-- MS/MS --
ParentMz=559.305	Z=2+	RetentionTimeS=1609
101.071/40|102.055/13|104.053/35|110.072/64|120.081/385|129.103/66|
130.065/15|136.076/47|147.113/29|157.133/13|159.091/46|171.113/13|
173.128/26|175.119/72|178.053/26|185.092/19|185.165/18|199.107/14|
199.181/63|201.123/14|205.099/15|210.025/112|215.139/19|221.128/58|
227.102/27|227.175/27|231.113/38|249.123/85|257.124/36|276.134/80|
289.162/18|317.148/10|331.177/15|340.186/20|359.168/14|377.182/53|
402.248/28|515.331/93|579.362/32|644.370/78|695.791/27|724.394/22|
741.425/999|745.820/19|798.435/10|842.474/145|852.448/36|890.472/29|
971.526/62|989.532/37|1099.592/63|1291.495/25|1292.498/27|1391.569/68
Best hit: GAFTPELLNR [0.99]
Molecular formula: C50H80N14O15; Cleavages seen: 8 of 9; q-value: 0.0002; Protein: ATPase with chaperone activity, putative (ACA1_369850, L8GZ67); Protein positions: 629-638; Measured neutral mass: 1116.595 Da; Stretches of unproven order: G1-A2
Peak labels: a2 (101.071), imm(E) (102.055), imm(F) (120.081), int. TP-CO (171.113), y1 (175.119), int. TP (199.107), int. LL-CO (199.181), int. FT-CO (221.128), int. PE (227.102), int. LL (227.175), int. FT-H2O (231.113), int. FT (249.123), b3 (276.134), y2 (289.162), int. PEL (340.186), b4-H2O (359.168), b4 (377.182), y3 (402.248), y4 (515.331), y5 (644.370), y6-NH3 (724.394), y6 (741.425), y7 (842.474), y8-H2O (971.526), y8 (989.532)

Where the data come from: Taxon: Acanthamoeba castellanii str. Neff. Experimental condition: strain: Neff; material: purified mature cyst walls. Enzyme: trypsin.